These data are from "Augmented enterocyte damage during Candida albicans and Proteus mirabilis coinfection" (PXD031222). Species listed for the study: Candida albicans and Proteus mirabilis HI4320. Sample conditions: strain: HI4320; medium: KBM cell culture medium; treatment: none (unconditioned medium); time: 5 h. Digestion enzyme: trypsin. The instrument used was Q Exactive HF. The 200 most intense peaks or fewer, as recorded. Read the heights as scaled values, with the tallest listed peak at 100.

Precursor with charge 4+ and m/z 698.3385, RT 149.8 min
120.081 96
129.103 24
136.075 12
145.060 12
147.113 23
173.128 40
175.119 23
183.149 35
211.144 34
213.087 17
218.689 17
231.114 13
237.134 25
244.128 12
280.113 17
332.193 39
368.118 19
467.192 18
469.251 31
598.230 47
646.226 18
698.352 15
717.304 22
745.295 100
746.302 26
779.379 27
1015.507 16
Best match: VHDDMFPLETVSALGYHVFYHGQK
Posterior probability: 90%
Calculated mass: 2789.3272 Da
Error: -0.8 ppm
Backbone bonds with an ion: 9 of 23
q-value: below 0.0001
From protein: Exodeoxyribonuclease III (xthA, B4EXS8)
Residues: 37-60
Species: Proteus mirabilis
Identified fragments: b6 745.295, immonium F 120.081, b5 598.230, y3 332.193, PL-CO internal 183.149, PL internal 211.144, y4 469.251, y6 779.379, b6 iso1 746.302, b2 237.134, y1-H2O 129.103, y1 147.113, a6 717.304, HDD internal 368.118, b4 467.192, y8 1015.507, immonium Y 136.075